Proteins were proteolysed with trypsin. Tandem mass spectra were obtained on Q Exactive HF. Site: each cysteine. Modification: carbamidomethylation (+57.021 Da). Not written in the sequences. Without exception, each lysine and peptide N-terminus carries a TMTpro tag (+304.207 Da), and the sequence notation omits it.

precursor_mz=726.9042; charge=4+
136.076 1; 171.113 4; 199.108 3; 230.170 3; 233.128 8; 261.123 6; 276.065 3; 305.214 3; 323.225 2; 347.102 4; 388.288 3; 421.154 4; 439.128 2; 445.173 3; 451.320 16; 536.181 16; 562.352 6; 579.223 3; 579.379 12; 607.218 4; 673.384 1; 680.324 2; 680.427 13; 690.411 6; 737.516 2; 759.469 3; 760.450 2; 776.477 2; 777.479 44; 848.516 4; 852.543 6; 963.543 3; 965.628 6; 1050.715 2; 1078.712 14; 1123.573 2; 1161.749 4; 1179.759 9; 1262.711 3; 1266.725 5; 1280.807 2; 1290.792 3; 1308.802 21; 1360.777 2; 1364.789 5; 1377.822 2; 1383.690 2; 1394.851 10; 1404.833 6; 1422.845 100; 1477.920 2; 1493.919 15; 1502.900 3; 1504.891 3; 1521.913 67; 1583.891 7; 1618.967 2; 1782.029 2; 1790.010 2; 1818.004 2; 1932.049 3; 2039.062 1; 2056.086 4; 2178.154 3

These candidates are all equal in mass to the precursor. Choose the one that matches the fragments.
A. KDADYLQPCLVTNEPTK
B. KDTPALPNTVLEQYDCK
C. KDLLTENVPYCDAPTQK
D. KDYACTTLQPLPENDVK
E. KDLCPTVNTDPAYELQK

KDLLTENVPYCDAPTQK, labeled C. Matched ions (b and y): 3 for A, 3 for B, 18 for C, 3 for D and 6 for E.

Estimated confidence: very high
Assigned peaks: 136.076 [immonium Y]; 171.113 [int. PT-CO]; 199.108 [int. PT]; 233.128 [int. PY-CO]; 261.123 [int. PY]; 276.065 [int. CD]; 305.214 [tag ion]; 347.102 [int. CDA]; 421.154 [int. PYC]; 439.128 [int. YCD]; 451.320 [y1]; 536.181 [int. PYCD]; 562.352 [y2-NH3]; 579.379 [y2]; 607.218 [int. PYCDA]; 680.427 [y3]; 737.516 [b1]; 759.469 [y4-H2O]; 760.450 [y4-NH3]; 777.479 [y4]; 848.516 [y5]; 852.543 [b2]; 963.543 [y6]; 965.628 [b3]; 1050.715 [a4]; 1078.712 [b4]; 1123.573 [y7]; 1161.749 [b5-H2O]; 1179.759 [b5]; 1280.807 [a6]; 1290.792 [b6-H2O]; 1308.802 [b6]; 1383.690 [y9]; 1394.851 [a7]; 1404.833 [b7-H2O]; 1422.845 [b7]; 1493.919 [a8]; 1504.891 [b8-NH3]; 1521.913 [b8]; 1618.967 [b9]; 1782.029 [b10]; 2039.062 [b12-H2O]